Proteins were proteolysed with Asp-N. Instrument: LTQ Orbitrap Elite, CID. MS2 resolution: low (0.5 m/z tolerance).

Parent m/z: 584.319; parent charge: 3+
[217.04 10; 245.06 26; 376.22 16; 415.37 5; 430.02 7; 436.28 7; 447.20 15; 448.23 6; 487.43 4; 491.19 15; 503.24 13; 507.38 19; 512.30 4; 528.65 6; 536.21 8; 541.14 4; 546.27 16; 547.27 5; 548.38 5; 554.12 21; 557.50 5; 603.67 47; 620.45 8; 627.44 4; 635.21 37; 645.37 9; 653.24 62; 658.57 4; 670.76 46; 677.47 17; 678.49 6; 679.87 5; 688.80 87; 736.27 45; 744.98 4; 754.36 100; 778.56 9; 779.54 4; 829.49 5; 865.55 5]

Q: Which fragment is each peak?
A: 436.28 = y4, 507.38 = y5, 620.45 = y6, 677.47 = y7, 778.56 = y8, 865.55 = y9, 554.12 = y11 2+, 603.67 = y12 2+, 653.24 = y13 2+, 688.80 = y14 2+, 754.36 = y15 2+, 503.24 = y15 3+, 245.06 = b2, 376.22 = b3, 447.20 = b4, 546.27 = b5, 645.37 = b6, 487.43 = b9 2+, 658.57 = b13 2+, 744.98 = y15-H2O 2+, 627.44 = b6-H2O, 557.50 = b11-H2O 2+, 448.23 = b4 isotope, 547.27 = b5 isotope, 678.49 = y7 isotope, 779.54 = y8 isotope

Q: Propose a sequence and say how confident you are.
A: {"DEMAVVKLSTGIAAFAK": "confident, 99%"}